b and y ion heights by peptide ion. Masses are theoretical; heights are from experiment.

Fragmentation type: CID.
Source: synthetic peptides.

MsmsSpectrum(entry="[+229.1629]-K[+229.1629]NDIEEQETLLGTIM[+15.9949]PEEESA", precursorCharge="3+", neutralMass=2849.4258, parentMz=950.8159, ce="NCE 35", x=[594.337,658.367,661.268,701.471,722.888,773.412,808.303,816.498,829.954,886.496,915.006,921.387,929.582,965.530,1022.435,1079.456,1095.590,1192.540,1208.638,1273.159,1305.624,1337.680], relInt=[0.010,0.030,0.170,0.010,0.040,0.090,0.290,0.030,0.430,1.000,0.190,0.160,0.140,0.060,0.560,0.260,0.630,0.110,0.020,0.040,0.020,0.030], label=["b6^2","b7^2","y6","b2","b8^2","b9^2","y7","b3","b10^2","b11^2","b12^2","y8","b4","b13^2","y9","y10","b15^2","y11","b17^2","b18^2","y12","b19^2"])

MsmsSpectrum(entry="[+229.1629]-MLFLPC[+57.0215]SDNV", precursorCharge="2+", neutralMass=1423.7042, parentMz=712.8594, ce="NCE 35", x=[361.211,434.188,474.295,621.363,691.272,734.447,804.356,831.500,951.424,991.531,1078.563,1193.590], relInt=[0.010,0.020,0.030,0.150,0.670,1.000,0.090,0.010,0.020,0.050,0.020,0.020], label=["b1","y4","b2","b3","y6","b4","y7","b5","y8","b6","b7","b8"])

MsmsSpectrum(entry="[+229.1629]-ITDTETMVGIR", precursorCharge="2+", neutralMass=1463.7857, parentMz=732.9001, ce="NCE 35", x=[288.203,343.254,345.224,444.302,559.329,575.333,660.377,676.381,789.419,805.424,890.467,906.471,1021.507,1120.576,1122.546,1177.597,1290.681], relInt=[0.020,0.180,0.060,0.090,0.900,0.050,0.060,0.300,0.210,0.040,0.120,1.000,0.240,0.200,0.540,0.170,0.120], label=["y2","b1","y3","b2","b3","y5","b4","y6","b5","y7","b6","y8","b7","b8","y10","b9","b10"])

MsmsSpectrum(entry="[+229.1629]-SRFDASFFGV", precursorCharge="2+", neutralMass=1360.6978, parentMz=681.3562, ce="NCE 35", x=[322.176,403.722,447.238,469.245,473.303,520.772,594.306,622.817,627.314,735.399,806.436,893.468,1040.536,1045.510,1187.605,1244.626], relInt=[0.060,0.050,0.100,0.020,0.020,0.460,1.000,0.850,0.050,0.240,0.050,0.060,0.250,0.010,0.070,0.030], label=["y3","b5^2","b6^2","y4","b2","b7^2","b8^2","b9^2","y6","b4","b5","b6","b7","y9","b8","b9"])

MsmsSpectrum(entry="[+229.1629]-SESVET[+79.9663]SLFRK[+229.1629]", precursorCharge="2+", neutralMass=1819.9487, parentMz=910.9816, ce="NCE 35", x=[317.202,376.276,440.284,446.245,530.791,532.377,533.277,595.313,632.345,679.445,688.363,723.347,752.884,761.388,792.529,879.561,1029.434,1060.575,1142.518,1189.618,1288.686,1289.586,1375.718,1445.688], relInt=[0.030,0.230,0.020,0.090,0.020,0.030,0.030,0.010,0.040,0.090,0.070,0.230,0.040,0.120,0.080,1.000,0.010,0.030,0.030,0.020,0.020,0.020,0.070,0.080], label=["b1","y1","y5^2","b2","y6^2","y2","b3","y7^2","b4","y3","y9^2","b10^2","y10^2","b5","y4","y5","b7","y6","b8","y7","y8","b9","y9","b10"])

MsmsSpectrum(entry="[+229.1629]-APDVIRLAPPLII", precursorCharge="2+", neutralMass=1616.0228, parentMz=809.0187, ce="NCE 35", x=[301.207,441.274,455.323,497.816,513.287,533.335,552.376,552.879,581.861,612.355,623.413,630.387,658.919,686.929,725.440,736.497,743.471,881.541,892.598,994.625,1005.682,1065.662,1104.750,1162.715,1219.777,1316.830,1372.851], relInt=[0.170,0.040,0.010,0.030,0.330,0.070,0.320,0.090,0.080,0.060,0.010,0.080,0.020,0.680,0.040,0.020,1.000,0.030,0.040,0.040,0.060,0.360,0.400,0.010,0.020,0.470,0.060], label=["b1","b6^2","y4","b7^2","b3","b8^2","y5","y10^2","b9^2","b4","y6","b10^2","y12^2","b11^2","b5","y7","b12^2","b6","y8","b7","y9","b8","y10","b9","y11","y12","b11"])

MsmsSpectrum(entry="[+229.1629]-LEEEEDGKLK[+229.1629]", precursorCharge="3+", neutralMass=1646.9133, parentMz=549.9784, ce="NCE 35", x=[245.184,309.231,337.742,343.254,376.276,395.255,459.777,472.297,489.360,524.298,580.288,588.819,601.339,617.455,636.830,653.340,674.476,730.382,789.503,859.425,974.452,1031.473,1159.568], relInt=[0.010,0.050,0.350,0.030,0.620,0.190,0.110,0.080,1.000,0.080,0.030,0.030,0.130,0.040,0.110,0.030,0.060,0.200,0.020,0.200,0.320,0.160,0.020], label=["y2^2","y3^2","y4^2","b1","y1","y5^2","y6^2","b2","y2","y7^2","b8^2","y8^2","b3","y3","b9^2","y9^2","y4","b4","y5","b5","b6","b7","b8"])

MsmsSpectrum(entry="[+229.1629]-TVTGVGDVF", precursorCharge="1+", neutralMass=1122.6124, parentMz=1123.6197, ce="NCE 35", x=[331.218,430.286,531.334,588.355,687.424,744.445,859.472,958.541], relInt=[0.020,0.060,0.080,0.220,0.190,0.060,1.000,0.760], label=["b1","b2","b3","b4","b5","b6","b7","b8"])

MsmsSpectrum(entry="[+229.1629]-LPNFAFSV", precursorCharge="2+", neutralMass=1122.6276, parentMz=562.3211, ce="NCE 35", x=[205.118,343.254,352.187,423.224,440.307,570.292,701.418,772.456,781.388,919.524,1006.556], relInt=[0.367,0.200,0.233,0.067,0.067,0.033,0.133,0.800,0.067,1.000,0.033], label=["y2","b1","y3","y4","b2","y5","b4","b5","y7","b6","b7"])